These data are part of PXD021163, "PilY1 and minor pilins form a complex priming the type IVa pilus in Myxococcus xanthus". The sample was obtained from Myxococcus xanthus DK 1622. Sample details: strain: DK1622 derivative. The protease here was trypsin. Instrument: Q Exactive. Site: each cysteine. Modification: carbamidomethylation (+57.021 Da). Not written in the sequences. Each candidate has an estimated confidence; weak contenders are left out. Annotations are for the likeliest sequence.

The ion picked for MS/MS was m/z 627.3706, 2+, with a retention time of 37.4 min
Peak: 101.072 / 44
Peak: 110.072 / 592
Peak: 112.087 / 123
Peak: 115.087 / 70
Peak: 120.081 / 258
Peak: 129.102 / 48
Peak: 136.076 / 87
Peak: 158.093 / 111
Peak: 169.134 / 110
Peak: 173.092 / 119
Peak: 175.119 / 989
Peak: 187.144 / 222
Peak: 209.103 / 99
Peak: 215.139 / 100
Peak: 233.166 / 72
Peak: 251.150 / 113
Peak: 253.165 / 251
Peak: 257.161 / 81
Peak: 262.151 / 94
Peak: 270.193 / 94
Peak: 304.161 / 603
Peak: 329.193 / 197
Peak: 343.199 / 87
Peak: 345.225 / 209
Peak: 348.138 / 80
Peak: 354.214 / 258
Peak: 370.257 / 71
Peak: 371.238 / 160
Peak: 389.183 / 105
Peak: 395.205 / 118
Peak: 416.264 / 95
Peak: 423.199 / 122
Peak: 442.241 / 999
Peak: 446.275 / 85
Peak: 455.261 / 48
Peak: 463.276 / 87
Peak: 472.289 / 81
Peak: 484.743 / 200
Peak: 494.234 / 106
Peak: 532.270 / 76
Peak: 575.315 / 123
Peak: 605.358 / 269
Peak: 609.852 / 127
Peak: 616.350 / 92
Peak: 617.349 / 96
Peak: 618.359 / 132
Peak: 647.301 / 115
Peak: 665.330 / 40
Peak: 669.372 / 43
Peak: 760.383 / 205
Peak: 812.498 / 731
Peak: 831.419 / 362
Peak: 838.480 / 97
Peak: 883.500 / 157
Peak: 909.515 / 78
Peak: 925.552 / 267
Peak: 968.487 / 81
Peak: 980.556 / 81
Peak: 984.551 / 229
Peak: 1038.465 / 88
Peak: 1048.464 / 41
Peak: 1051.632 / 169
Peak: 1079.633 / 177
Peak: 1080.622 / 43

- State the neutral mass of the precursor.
  The value is 1252.727 Da, the product of (m/z − 1.00728) and 2.

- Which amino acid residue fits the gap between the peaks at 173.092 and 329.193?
  Spacing 156.101 -> arginine (R), residue mass 156.101.

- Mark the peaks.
  y1 +R 175.119; y3 +AV 345.225; y4 +A 416.264; y9 925.552; y9^2 463.276; b2 +AT 173.092; b3 +R 329.193; b8 838.480; b9 +A 909.515; b9^2 455.261; b10 +A 980.556; b11 +V 1079.633; y1-NH3 158.093; y2-NH3 257.161; a11 1051.632; parent-H2O^2 618.359; immonium R-NH3 112.087

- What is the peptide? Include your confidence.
  ATRPGILEAAVR
P(correct): 0.99